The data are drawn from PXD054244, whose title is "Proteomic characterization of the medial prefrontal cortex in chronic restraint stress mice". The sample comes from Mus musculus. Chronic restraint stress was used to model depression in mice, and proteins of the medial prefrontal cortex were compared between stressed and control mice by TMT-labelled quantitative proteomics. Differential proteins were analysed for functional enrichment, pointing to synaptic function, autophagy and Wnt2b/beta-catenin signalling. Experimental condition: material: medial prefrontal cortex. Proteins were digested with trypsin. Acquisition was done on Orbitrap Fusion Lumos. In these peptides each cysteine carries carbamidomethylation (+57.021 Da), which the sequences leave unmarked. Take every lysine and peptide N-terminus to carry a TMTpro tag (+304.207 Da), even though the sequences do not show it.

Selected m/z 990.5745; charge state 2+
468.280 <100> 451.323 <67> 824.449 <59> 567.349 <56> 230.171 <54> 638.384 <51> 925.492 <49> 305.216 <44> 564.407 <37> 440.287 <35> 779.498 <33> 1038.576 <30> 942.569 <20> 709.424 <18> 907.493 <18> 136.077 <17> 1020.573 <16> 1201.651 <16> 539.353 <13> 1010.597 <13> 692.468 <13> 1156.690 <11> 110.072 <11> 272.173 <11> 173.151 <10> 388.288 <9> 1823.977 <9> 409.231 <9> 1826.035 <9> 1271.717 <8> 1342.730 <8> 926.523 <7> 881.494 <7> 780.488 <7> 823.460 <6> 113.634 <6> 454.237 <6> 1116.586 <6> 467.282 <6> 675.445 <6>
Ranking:
1. YVAADTLYSQIK (confident, 99%)
Mods: only the fixed ones
Intensity explained: 79%
Source protein: Dystonin (Dst, Q91ZU6)
Location: 5841-5852
Species: Mus musculus
Observed mass: 1979.134 Da
Fragment assignments:
468.280	b1
451.323	y1
824.449	b5
567.349	b2
638.384	b3
925.492	b6
305.216	whole tag
564.407	y2
440.287	a1
779.498	y4
1038.576	b7
942.569	y5
709.424	b4
907.493	b6-H2O
136.077	imm Y
1020.573	b7-H2O
1201.651	b8
539.353	a2
692.468	y3
1156.690	y7
1271.717	y8
675.445	y3-NH3